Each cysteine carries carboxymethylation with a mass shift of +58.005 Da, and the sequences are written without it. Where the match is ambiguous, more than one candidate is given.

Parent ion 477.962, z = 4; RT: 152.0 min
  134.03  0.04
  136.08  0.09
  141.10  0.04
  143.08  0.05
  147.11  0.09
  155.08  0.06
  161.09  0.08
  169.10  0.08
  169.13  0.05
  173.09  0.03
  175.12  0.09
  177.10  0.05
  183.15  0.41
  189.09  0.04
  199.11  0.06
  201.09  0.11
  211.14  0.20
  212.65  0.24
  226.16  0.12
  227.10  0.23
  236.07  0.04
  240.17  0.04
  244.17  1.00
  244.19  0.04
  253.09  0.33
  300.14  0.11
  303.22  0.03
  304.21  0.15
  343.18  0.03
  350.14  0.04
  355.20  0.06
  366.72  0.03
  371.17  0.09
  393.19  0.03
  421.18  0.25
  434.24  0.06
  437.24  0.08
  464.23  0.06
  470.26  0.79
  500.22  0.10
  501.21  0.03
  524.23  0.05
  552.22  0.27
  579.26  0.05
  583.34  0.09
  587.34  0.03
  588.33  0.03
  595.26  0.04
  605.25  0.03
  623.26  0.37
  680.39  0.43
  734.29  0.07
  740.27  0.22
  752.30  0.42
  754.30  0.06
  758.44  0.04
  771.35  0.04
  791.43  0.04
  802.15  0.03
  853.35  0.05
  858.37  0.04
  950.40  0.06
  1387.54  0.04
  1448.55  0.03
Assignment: TSIRDPCAGPICDCKR
Conf.: 0.90
Modified residues: only the fixed ones | Calculated monoisotopic mass: 1907.8176 Da | Explained intensity: 9% | Cleavages seen: 8 of 15 | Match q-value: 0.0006 | Species: Callithrix jacchus | Precursor neutral mass: 1907.819 Da
Identified fragments: 740.27 [y(5)] | 175.12 [y(1)] | 161.09 [a(2)] | 950.40 [y(7)] | 464.23 [y(3)] | 853.35 [y(6)] | 579.26 [y(4)] | 189.09 [b(2)] | 303.22 [y(2)]
Apparently also in the isolation window: DHPAMAEPLPEPK (3+), giving 147.11 [y(1)] | 244.17 [y(2)] | 253.09 [b(2)] | 350.14 [b(3)] | 421.18 [b(4)] | 470.26 [y(4)] | 552.22 [b(5)] | 583.34 [y(5)] | 623.26 [b(6)] | 680.39 [y(6)] | 752.30 [b(7)]

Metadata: The study covers Callithrix jacchus and Mus musculus. Conditions of this sample: health: normal; time: adult; extract: postsynaptic density fraction. Peptides were generated by digestion with trypsin. Instrument: Q Exactive HF-X; fragmentation: HCD.